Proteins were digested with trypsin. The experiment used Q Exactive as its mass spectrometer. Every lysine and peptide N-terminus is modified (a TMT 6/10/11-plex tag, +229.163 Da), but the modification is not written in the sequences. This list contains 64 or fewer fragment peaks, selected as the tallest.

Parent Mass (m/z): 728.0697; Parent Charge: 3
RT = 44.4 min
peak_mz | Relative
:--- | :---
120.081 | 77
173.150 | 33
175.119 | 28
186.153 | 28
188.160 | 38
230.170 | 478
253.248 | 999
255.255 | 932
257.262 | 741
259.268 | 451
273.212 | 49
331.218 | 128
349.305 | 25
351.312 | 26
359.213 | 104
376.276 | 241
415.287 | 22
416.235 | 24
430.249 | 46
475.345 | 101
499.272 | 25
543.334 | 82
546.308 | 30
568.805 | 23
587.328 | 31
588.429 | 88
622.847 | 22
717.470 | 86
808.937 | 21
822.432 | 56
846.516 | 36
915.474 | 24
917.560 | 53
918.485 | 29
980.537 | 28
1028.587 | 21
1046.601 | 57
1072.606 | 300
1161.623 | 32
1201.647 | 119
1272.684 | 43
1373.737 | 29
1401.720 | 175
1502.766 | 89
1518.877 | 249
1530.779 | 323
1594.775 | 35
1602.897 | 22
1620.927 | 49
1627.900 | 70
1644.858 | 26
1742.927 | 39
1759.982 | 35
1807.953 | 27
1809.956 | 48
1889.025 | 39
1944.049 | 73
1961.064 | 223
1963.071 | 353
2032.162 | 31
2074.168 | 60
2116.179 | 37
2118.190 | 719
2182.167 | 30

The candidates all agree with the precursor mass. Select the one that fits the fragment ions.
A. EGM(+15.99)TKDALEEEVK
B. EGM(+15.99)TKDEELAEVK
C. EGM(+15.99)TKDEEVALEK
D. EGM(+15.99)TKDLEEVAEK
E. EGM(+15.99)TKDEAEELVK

The answer is E, EGM(+15.99)TKDEAEELVK.

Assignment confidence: 99%
Fragment matches: 230.170: tag ion | 331.218: a1+ | 359.213: b1+ | 376.276: y1+ | 416.235: b2+ | 475.345: y2+ | 499.272: b3-CH4SO+ | 568.805: b6++ | 588.429: y3+ | 717.470: y4+ | 846.516: y5+ | 917.560: y6+ | 1028.587: y7-H2O+ | 1046.601: y7+ | 1072.606: b6-CH4SO+ | 1161.623: y8+ | 1201.647: b7-CH4SO+ | 1272.684: b8-CH4SO+ | 1401.720: b9-CH4SO+ | 1518.877: y9+ | 1530.779: b10-CH4SO+ | 1594.775: b10+ | 1602.897: y10-NH3+ | 1742.927: b12-CH4SO+ | 1759.982: y12-CH4SO+